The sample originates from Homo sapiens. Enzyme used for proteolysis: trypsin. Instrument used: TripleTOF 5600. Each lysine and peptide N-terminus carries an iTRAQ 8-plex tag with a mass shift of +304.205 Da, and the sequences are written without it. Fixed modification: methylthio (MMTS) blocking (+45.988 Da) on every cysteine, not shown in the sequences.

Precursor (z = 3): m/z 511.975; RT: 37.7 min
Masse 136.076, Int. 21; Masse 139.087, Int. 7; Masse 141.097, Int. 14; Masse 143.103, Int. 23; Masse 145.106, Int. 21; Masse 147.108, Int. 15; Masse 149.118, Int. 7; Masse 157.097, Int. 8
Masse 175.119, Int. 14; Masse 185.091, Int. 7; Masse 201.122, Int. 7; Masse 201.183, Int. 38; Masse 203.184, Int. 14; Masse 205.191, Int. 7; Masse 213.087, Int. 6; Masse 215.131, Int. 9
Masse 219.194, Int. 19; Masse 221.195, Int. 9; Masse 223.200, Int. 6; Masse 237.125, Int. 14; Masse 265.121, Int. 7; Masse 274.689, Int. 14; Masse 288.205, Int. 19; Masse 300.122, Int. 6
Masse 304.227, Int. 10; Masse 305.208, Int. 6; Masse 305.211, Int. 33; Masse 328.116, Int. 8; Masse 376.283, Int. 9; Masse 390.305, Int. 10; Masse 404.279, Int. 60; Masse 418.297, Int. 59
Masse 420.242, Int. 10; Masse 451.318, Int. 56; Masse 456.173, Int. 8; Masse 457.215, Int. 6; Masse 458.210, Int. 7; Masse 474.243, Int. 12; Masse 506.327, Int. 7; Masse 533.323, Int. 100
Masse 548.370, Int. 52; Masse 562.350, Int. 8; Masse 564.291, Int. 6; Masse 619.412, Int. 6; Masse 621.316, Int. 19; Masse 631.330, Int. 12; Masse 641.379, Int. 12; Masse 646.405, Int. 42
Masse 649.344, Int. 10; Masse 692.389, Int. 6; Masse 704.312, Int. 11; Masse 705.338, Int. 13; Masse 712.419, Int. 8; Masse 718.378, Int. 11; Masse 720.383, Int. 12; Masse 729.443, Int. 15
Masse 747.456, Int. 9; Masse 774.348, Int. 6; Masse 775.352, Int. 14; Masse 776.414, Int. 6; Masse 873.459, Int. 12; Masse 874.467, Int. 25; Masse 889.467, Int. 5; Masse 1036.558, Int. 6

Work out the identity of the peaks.
y1 (451.318) | y2 (548.370) | y2^2 (274.689) | b1 (418.297) | b5 (873.459) | a1 (390.305) | cleaved tag (305.211)

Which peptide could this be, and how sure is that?
LPDDQIPK
Confidence: good

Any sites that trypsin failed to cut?
No missed sites.

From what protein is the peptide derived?
ATP-dependent 6-phosphofructokinase, platelet type (PFKP, Q01813), residues 401 to 408.